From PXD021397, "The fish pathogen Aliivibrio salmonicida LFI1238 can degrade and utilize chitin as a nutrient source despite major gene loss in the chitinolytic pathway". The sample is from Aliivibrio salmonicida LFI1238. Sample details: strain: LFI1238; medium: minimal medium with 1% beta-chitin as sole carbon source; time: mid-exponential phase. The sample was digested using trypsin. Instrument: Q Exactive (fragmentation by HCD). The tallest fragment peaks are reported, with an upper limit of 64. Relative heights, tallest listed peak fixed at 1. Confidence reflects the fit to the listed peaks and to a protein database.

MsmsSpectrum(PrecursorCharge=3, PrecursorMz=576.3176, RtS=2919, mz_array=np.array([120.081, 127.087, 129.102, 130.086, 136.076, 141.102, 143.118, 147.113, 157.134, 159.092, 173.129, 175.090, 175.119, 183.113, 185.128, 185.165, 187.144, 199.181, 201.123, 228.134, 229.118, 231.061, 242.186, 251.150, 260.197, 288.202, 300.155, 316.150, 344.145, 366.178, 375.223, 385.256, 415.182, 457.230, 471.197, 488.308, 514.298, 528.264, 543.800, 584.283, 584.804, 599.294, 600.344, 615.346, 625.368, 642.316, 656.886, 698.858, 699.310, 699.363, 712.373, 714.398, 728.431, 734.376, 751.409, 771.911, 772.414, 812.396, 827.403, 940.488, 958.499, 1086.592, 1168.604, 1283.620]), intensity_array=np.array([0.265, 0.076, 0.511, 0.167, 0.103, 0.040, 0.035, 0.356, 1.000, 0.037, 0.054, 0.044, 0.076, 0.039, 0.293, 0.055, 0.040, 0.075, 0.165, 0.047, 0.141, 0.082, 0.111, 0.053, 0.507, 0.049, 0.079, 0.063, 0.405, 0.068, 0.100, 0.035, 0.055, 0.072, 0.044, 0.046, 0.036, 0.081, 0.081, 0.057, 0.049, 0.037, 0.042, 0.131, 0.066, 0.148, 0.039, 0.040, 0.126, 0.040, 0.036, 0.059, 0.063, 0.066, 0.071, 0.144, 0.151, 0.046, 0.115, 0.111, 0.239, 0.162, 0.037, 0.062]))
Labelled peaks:
imm(F) 120.08
y1-H2O 129.10
y1-NH3 130.09
y1 147.11
a2 157.13
b2 185.13
int(LD-CO) 201.12
int(LD) 229.12
int(DD) 231.06
y2-H2O 242.19
int(HI) 251.15
y2 260.20
b3 300.16
int(LDD) 344.15
int(HID) 366.18
y3 375.22
b4 415.18
int(LDDL) 457.23
int(GFEH) 471.20
y4 488.31
b5 528.26
y9++ 543.80
y10++ 600.34
y5 625.37
y11++ 656.89
y12++ 714.40
b13++ 734.38
y13++ 771.91
y13++ M+1 772.41
y8-H2O 940.49
y8 958.50
y9 1086.59
ID: ALDDLIKGFEHIDIK
Estimated probability: 0.99
Also possible: n/a
Mods: none
Molecular formula: C79H127N19O24
Error: +0.5 ppm
Share of listed intensity explained: 75%
Backbone bonds with an ion: 11 of 14
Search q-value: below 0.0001
Protein's organism: Aliivibrio salmonicida
Stretches of unproven order: A1-L2, G8-E10